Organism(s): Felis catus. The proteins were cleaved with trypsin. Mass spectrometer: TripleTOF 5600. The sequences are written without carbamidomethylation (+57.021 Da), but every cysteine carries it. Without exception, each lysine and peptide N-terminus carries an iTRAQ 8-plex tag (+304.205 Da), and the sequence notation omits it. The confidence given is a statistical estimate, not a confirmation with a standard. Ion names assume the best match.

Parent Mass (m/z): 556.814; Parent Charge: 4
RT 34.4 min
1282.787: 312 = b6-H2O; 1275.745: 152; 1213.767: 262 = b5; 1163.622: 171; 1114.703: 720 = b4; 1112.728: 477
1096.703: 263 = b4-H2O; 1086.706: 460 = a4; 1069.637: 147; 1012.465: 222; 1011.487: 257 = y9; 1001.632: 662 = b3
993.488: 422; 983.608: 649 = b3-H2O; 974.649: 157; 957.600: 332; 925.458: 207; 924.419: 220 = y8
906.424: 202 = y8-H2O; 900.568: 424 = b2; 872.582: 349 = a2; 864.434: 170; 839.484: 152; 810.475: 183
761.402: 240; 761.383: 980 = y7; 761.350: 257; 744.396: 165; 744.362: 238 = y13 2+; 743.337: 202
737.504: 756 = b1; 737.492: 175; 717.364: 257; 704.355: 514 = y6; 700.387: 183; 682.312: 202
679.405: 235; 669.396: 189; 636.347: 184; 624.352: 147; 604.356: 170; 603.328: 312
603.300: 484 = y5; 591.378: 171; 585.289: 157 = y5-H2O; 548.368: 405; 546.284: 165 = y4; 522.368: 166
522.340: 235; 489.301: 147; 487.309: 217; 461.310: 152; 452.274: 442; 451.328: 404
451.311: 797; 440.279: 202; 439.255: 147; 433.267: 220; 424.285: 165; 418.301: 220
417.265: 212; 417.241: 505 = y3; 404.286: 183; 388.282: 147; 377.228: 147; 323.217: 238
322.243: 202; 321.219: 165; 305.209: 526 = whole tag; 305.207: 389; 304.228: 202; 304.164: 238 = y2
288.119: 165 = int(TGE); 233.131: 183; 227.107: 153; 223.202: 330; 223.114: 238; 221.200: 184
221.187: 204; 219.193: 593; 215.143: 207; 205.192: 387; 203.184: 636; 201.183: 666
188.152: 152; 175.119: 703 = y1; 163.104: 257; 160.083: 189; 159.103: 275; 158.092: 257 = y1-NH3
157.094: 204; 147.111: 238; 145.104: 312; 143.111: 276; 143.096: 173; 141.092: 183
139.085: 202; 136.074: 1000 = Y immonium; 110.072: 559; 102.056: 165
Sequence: KYTLVSYGTGELER [99%]
Share of listed intensity explained: 38% | Bond coverage: 13 of 13 | Species: Felis catus | Measured neutral mass: 2223.227 Da